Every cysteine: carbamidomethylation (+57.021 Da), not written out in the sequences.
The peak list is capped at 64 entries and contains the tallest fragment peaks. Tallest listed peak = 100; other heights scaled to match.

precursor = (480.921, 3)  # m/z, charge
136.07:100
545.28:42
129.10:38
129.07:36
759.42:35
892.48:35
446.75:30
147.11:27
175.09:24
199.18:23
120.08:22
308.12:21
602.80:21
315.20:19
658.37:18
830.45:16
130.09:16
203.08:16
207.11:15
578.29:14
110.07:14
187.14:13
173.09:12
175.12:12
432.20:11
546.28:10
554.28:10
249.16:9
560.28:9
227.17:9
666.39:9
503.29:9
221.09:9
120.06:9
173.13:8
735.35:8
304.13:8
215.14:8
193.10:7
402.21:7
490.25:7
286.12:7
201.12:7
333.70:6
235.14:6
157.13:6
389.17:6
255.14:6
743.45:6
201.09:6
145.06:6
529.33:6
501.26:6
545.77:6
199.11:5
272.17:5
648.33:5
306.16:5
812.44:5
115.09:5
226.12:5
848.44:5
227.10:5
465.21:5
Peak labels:
- 147.11: y1 +K
- 315.20: y3 +PA
- 529.33: y5 +TL
- 666.39: y6 +H
- 333.70: y6++
- 892.48: y8 +PE
- 446.75: y8++
- 503.29: y9++ +L
- 129.07: b2 +GA
- 129.10: y1-H2O
- 130.09: y1-NH3
- 201.12: y2-NH3
- 648.33: y12-NH3++
- 308.12: int(SGY)
- 465.21: int(PEHT)
- 578.29: int(PEHTL)
- 110.07: Imm-H
- 136.07: Imm-Y
Leading candidate: GASGYLPEHTLPAK
Probability: 0.99
Molecular formula: C65H101N17O20

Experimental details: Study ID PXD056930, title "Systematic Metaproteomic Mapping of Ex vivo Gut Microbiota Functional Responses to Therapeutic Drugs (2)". Conditions of this sample: organism: human gut metagenome; material: feces (ex vivo cultured gut microbiota). Protein digestion was performed with trypsin. These are HCD spectra acquired on Orbitrap Exploris 480.